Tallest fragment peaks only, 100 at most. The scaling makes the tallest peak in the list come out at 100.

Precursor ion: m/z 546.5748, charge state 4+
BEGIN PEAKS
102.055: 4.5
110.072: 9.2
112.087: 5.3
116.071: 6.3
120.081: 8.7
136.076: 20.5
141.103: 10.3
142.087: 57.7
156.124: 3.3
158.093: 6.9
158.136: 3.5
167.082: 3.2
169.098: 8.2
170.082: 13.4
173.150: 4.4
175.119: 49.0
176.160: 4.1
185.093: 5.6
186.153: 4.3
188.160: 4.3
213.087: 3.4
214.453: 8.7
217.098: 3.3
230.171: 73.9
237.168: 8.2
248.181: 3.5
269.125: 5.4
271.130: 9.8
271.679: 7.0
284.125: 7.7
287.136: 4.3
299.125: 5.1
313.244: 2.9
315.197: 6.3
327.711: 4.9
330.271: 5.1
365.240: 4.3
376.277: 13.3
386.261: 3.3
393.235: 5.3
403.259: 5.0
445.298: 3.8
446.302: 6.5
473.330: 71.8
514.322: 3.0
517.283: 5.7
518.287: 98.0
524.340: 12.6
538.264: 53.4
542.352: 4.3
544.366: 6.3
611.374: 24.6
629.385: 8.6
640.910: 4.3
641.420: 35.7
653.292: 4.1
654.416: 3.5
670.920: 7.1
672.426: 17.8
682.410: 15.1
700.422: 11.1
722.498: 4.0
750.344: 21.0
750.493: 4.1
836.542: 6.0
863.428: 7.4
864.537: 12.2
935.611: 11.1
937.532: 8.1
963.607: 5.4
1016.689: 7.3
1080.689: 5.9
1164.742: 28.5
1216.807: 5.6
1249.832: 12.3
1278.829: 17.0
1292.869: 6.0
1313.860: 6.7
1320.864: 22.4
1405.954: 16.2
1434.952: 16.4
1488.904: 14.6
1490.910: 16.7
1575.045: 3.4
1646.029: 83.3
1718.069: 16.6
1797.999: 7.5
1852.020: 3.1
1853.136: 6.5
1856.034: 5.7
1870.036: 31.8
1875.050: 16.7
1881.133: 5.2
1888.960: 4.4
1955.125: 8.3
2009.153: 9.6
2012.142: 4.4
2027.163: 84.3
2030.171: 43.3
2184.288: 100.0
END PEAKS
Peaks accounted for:
1646.029: b8
230.171: whole tag
538.264: y4
175.119: y1
1320.864: b5
750.344: y6
136.076: immonium Y
864.537: b3
935.611: a4
284.125: int(PDA)
863.428: y7
158.093: y1-NH3
1292.869: a5
836.542: a3
963.607: b4
393.235: b1
112.087: immonium R-NH3
102.055: immonium E
365.240: a1
287.136: y2-NH3
653.292: y5
750.493: b2
722.498: a2
Best hit: [+229.1629]-YK[+229.1629]NVK[+229.1629]LPDAYER, 99%
PTMs: a TMT 6/10/11-plex tag on the N-terminus, a TMT 6/10/11-plex tag on K2 and a TMT 6/10/11-plex tag on K5; Molecular formula: C92[13C]12H166N21[15N]3O26; Theoretical neutral mass: 2182.2719 Da; Matched intensity: 28%; Bond coverage: 9 of 11; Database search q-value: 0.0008; Protein: Glucose-6-phosphate 1-dehydrogenase (G6PD, P11413); Neutral mass: 2182.270 Da

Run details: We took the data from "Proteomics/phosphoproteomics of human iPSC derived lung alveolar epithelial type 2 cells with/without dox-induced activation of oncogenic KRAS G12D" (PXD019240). Sample: Homo sapiens. Experimental condition: strain: iPSC line with NKX2-1 GFP and SFTPC tdTomato reporters; material: iPSC-derived alveolar epithelial type 2 cells; genotype: doxycycline-inducible KRAS G12D in AAVS1; extract: whole proteome; tmt mix: doxycycline vs vehicle. Proteolysis was carried out with trypsin. Spectrometer: Q Exactive HF-X. Fragments with a clear isotope pattern were recalculated as singly charged ions.